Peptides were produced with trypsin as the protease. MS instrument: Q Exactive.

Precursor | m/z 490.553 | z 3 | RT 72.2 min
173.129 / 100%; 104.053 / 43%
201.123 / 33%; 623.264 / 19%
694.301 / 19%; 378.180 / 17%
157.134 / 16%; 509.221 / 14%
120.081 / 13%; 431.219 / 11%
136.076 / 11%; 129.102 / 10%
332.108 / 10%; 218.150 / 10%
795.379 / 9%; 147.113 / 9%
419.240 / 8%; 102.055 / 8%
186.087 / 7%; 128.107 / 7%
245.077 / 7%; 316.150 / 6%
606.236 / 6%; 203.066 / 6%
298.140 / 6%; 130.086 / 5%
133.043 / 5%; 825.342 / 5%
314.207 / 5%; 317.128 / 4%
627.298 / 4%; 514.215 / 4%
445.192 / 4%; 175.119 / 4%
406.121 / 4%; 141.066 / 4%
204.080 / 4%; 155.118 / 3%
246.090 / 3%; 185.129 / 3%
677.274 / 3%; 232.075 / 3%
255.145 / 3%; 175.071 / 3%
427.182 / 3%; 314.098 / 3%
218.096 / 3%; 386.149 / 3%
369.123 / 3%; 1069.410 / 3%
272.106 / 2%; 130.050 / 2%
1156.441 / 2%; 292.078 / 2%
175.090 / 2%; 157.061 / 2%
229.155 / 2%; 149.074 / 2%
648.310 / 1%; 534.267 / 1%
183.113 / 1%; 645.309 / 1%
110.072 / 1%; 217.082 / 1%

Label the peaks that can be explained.
  147.113 y1 +K
  218.150 y2 +A
  378.180 y3 +C(cam)
  509.221 y4 +M
  623.264 y5 +N
  694.301 y6 +A
  825.342 y7 +M
  1069.410 y9 +DE
  1156.441 y10 +S
  386.149 y10+++
  201.123 b2 +SI
  314.207 b3 +L
  645.309 b6 +SDE
  129.102 y1-H2O
  130.086 y1-NH3
  606.236 y5-NH3
  677.274 y6-NH3
  183.113 b2-H2O
  627.298 b6-H2O
  173.129 a2
  175.071 int SD-CO
  186.087 int AN
  203.066 int SD
  204.080 int C(cam)A-CO
  217.082 int DE-CO
  218.096 int NM-CO
  232.075 int C(cam)A
  245.077 int DE
  246.090 int NM
  292.078 int MC(cam)
  298.140 int LSD-H2O
  314.098 int SDE-H2O
  316.150 int LSD
  317.128 int MAN
  332.108 int SDE
  406.121 int NMC(cam)
  445.192 int LSDE
  102.055 imm(E)
  104.053 imm(M)
  133.043 imm(C(cam))

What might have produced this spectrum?
SILSDEMANMC(cam)AK
Confidence in the match: 0.99